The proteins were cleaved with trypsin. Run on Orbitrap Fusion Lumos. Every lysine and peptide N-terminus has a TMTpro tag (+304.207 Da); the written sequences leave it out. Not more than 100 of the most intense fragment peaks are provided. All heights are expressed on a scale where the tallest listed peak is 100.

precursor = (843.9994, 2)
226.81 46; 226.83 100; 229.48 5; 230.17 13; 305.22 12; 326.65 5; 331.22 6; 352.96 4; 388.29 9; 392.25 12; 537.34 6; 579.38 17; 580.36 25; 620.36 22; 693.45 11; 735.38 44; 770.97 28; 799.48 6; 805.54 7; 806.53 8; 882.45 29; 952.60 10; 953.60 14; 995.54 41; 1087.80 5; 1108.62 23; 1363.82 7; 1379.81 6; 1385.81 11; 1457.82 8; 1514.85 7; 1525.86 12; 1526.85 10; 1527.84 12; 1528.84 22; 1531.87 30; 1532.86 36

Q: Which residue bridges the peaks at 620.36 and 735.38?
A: A gap of 115.02 fits aspartate (D), residue mass 115.03.

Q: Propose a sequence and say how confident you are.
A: SLDDFLIKQ, high, 99%

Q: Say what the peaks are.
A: 735.38 b4+, 995.54 b6+, 882.45 b5+, 770.97 b8++, 1108.62 b7+, 620.36 b3+, 579.38 y2+, 305.22 cleaved tag, 392.25 b1+, 805.54 y4+